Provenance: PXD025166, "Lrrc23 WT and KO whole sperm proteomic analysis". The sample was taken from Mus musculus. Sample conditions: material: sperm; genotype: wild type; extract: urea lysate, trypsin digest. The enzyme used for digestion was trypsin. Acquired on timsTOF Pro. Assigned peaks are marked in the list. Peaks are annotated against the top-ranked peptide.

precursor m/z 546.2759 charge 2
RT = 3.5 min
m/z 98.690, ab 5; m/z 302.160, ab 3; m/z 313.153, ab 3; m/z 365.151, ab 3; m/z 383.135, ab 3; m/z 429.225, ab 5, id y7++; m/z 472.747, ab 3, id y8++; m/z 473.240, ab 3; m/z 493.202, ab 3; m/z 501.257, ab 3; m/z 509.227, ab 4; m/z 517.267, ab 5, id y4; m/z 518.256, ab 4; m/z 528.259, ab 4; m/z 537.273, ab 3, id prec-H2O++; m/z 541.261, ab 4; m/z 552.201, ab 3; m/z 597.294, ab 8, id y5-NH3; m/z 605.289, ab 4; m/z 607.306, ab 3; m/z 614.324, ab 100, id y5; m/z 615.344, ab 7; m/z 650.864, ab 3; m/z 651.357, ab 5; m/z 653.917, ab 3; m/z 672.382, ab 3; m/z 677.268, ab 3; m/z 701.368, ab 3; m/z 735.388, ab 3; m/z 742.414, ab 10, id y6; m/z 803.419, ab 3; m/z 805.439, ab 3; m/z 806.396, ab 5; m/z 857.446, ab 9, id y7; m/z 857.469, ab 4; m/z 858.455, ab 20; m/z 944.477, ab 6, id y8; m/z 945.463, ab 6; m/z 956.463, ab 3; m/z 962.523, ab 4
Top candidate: FSDKPVQDR, probability 0.99
Molecular formula: C47H74N14O16; Calculated monoisotopic mass: 1090.5407 Da; Matched intensity: 54%; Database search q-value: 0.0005; Neutral mass: 1090.537 Da